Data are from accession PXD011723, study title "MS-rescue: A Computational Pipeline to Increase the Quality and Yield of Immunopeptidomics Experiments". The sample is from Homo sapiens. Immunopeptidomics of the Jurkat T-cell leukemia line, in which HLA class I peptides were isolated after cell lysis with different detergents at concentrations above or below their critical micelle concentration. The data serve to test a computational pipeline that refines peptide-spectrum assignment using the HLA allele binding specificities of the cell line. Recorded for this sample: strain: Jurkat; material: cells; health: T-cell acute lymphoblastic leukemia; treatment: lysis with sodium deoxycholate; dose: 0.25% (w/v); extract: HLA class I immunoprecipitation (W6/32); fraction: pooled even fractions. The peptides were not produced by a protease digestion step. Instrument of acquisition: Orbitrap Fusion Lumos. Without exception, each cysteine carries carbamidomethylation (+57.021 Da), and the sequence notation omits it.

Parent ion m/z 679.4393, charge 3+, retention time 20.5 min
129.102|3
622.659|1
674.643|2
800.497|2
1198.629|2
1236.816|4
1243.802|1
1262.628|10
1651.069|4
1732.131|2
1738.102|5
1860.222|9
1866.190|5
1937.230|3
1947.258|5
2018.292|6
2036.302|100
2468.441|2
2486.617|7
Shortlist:
#1 VAKSPKKAKVAKPKKAAKSA (prob. 0.90)
PTMs: none | Molecular formula: C92H170N28O23 | Calculated monoisotopic mass: 2035.2994 Da | Cleavages seen: 8 of 19 | Protein match: Histone H1.2 (H1-2, P16403) | Location: 170-189 | Protein's organism: Homo sapiens
Fragment assignments: 800.497 = y8; 1236.816 = b12; 1651.069 = y16; 1732.131 = b17; 1738.102 = y17; 1860.222 = b18; 1866.190 = y18; 1937.230 = y19; 1947.258 = b19; 2036.302 = prec